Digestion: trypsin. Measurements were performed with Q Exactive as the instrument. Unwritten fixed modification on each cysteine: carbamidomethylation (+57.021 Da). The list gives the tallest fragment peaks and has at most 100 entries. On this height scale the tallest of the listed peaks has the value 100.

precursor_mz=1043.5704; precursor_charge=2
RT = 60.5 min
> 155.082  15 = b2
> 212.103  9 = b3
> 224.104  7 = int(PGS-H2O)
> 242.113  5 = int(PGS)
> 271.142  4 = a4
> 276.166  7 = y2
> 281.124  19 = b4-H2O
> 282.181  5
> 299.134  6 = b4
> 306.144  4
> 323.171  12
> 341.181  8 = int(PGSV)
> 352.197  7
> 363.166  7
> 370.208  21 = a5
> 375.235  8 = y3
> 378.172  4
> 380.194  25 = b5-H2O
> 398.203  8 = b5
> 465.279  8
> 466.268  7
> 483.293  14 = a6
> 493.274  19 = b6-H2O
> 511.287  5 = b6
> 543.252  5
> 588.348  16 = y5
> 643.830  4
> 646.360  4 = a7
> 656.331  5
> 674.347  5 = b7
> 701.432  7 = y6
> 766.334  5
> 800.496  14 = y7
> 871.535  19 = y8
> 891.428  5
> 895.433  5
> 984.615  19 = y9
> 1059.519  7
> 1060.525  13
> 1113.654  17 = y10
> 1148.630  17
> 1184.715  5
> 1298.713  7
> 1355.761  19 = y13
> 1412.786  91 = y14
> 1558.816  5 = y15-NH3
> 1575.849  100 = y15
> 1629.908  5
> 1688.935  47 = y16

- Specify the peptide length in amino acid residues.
  A total of 21 residues.

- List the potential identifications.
  1. GPGSVIYGGNAELAVINVVTR | 0.99